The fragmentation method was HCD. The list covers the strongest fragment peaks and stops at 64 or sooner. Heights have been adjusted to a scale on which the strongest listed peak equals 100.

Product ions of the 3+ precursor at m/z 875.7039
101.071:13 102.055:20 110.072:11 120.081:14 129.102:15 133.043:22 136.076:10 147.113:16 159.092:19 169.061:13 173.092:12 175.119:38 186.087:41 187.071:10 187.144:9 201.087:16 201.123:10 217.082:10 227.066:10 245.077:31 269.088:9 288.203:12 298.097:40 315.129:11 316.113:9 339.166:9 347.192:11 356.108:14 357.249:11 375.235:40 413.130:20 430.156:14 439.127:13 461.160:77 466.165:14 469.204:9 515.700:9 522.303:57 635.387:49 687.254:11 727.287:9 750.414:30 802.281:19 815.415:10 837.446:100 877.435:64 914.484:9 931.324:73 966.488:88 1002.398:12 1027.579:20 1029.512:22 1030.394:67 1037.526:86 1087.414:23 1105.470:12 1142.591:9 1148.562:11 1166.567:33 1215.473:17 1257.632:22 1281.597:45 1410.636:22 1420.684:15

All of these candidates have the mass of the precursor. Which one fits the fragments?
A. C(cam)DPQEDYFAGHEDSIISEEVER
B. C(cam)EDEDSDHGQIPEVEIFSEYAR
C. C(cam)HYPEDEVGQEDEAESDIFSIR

C. Matched b and y ions: 1 for A, 1 for B and 22 for C.

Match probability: 99%
Assignments: 101.071 -> immonium Q | 102.055 -> immonium E | 110.072 -> immonium H | 120.081 -> immonium F | 133.043 -> a1 | 136.076 -> immonium Y | 173.092 -> int(EA-CO) | 175.119 -> y1 | 186.087 -> int(GQ) | 201.087 -> int(EA) | 201.123 -> int(SI) | 217.082 -> int(ES) | 227.066 -> int(ED-H2O) | 245.077 -> int(ED) | 288.203 -> y2 | 298.097 -> b2 | 315.129 -> int(GQE) | 316.113 -> int(DEA) | 375.235 -> y3 | 430.156 -> int(GQED) | 461.160 -> b3 | 466.165 -> b7++ | 515.700 -> b8++ | 522.303 -> y4 | 635.387 -> y5 | 687.254 -> b5 | 750.414 -> y6 | 802.281 -> b6 | 837.446 -> y7 | 931.324 -> b7 | 966.488 -> y8 | 1002.398 -> a8 | 1030.394 -> b8 | 1037.526 -> y9 | 1087.414 -> b9 | 1148.562 -> y10-H2O | 1166.567 -> y10 | 1215.473 -> b10 | 1281.597 -> y11 | 1410.636 -> y12